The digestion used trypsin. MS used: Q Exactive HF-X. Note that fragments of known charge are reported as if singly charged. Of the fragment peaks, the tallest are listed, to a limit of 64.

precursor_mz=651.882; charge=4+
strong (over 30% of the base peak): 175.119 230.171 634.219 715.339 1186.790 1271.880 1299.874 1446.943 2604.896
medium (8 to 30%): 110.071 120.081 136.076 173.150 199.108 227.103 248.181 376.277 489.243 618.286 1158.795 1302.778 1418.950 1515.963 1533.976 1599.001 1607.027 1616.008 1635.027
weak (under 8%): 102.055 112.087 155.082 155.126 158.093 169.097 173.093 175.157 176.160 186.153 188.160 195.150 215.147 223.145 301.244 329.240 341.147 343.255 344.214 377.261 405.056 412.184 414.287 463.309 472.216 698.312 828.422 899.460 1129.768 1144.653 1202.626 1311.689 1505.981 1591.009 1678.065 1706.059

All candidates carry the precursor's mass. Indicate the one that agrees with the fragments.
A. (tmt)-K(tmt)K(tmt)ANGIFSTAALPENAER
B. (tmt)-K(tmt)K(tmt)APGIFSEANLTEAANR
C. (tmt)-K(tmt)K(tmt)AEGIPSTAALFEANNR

A; (tmt)-K(tmt)K(tmt)ANGIFSTAALPENAER.

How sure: 99%
Fragment matches: 102.055 [E immonium], 112.087 [R-NH3 immonium], 120.081 [F immonium], 158.093 [y1-NH3+], 175.119 [y1+], 230.171 [tag ion], 341.147 [internal-PEN], 377.261 [b4+++], 412.184 [internal-PENA], 472.216 [y4-NH3+], 489.243 [y4+], 618.286 [y5+], 698.312 [y6-NH3+], 715.339 [y6+], 828.422 [y7+], 899.460 [y8+], 1129.768 [b4+], 1158.795 [a5+], 1186.790 [b5+], 1271.880 [a6+], 1299.874 [b6+], 1418.950 [a7+], 1446.943 [b7+], 1505.981 [a8+], 1515.963 [b8-H2O+], 1533.976 [b8+], 1607.027 [a9+], 1635.027 [b9+], 1678.065 [a10+], 1706.059 [b10+]